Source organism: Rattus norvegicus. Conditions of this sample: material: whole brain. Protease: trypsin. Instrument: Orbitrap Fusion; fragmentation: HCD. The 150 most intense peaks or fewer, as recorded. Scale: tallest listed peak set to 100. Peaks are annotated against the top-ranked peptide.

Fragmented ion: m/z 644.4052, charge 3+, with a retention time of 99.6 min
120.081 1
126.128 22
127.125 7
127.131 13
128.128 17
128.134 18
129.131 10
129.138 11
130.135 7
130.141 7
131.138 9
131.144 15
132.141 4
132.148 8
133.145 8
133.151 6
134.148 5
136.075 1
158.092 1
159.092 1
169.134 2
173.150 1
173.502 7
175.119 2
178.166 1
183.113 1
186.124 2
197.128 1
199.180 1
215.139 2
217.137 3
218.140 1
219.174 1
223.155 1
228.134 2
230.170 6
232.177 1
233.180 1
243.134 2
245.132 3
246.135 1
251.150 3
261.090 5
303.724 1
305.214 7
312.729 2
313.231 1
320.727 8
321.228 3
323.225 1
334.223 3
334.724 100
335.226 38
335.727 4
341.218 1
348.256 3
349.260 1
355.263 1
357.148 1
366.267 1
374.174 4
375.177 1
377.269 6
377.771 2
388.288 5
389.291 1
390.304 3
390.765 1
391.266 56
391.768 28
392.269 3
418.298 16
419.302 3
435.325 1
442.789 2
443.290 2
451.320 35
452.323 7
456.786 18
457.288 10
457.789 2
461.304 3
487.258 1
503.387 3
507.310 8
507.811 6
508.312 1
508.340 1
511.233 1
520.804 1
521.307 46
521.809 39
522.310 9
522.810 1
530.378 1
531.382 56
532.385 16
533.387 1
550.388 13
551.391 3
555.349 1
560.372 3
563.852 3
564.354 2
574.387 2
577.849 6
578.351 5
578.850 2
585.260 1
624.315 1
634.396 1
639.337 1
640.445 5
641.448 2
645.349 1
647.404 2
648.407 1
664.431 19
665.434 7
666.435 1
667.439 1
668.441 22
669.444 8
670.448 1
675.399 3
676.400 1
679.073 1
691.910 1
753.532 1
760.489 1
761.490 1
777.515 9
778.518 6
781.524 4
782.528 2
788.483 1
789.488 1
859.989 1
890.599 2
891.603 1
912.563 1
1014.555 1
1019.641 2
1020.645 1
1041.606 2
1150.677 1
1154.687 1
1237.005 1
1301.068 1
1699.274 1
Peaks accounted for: 451.32 [y1 +K[TMTpro]], 550.39 [y2 +V], 664.43 [y3 +N], 777.52 [y4 +L], 890.60 [y5 +I], 1019.64 [y6 +E], 1150.68 [y7 +M], 418.30 [b1 +[TMTpro]-L], 531.38 [b2 +L], 668.44 [b3 +H], 334.72 [b3++], 781.52 [b4 +L], 391.27 [b4++], 912.56 [b5 +M], 456.79 [b5++], 1041.61 [b6 +E], 521.31 [b6++], 1154.69 [b7 +I], 577.85 [b7++], 634.40 [b8++ +L], 647.40 [y3-NH3], 760.49 [y4-NH3], 691.91 [y9-H2O++], 390.30 [a1], 503.39 [a2], 640.45 [a3], 753.53 [a4], 215.14 [internal EI-CO], 217.14 [internal LM-CO], 223.16 [internal LH-CO], 228.13 [internal LN], 243.13 [internal EI], 245.13 [internal LM], 251.15 [internal LH], 261.09 [internal ME], 341.22 [internal ILN], 374.17 [internal LME], 487.26 [internal LMEI], 511.23 [internal HLME], 305.21 [cleaved tag], 126.13 [reporter], 127.13 [reporter], 127.13 [reporter], 128.13 [reporter], 128.13 [reporter], 129.13 [reporter], 129.14 [reporter], 130.14 [reporter], 130.14 [reporter], 131.14 [reporter], 131.14 [reporter], 132.14 [reporter], 132.15 [reporter], 133.15 [reporter], 133.15 [reporter], 134.15 [reporter], 218.14 [internal LM-CO M+1], 246.14 [internal LM M+1], 335.23 [b3++ M+1], 335.73 [b3++ M+2], 375.18 [internal LME M+1], 391.77 [b4++ M+1], 392.27 [b4++ M+2], 419.30 [b1 M+1], 452.32 [y1 M+1], 457.29 [b5++ M+1], 457.79 [b5++ M+2], 521.81 [b6++ M+1], 522.31 [b6++ M+2], 522.81 [b6++ M+3], 532.39 [b2 M+1], 533.39 [b2 M+2], 551.39 [y2 M+1], 578.35 [b7++ M+1], 578.85 [b7++ M+2], 641.45 [a3 M+1], 648.41 [y3-NH3 M+1], 665.43 [y3 M+1], 666.44 [y3 M+2], 667.44 [y3 M+3], 669.44 [b3 M+1], 670.45 [b3 M+2], 761.49 [y4-NH3 M+1], 778.52 [y4 M+1], 782.53 [b4 M+1], 891.60 [y5 M+1], 1020.65 [y6 M+1]
Proposed peptide: [TMTpro]-LLHLMEILNVK[TMTpro] [almost certain]
Formula: C77[13C]14H157N17[15N]4O21S; Calculated mass: 1930.1935 Da; Error: +0.2 ppm; Matched intensity: 88%; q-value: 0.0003; Precursor neutral mass: 1930.194 Da; Order not fixed by the main ion series: none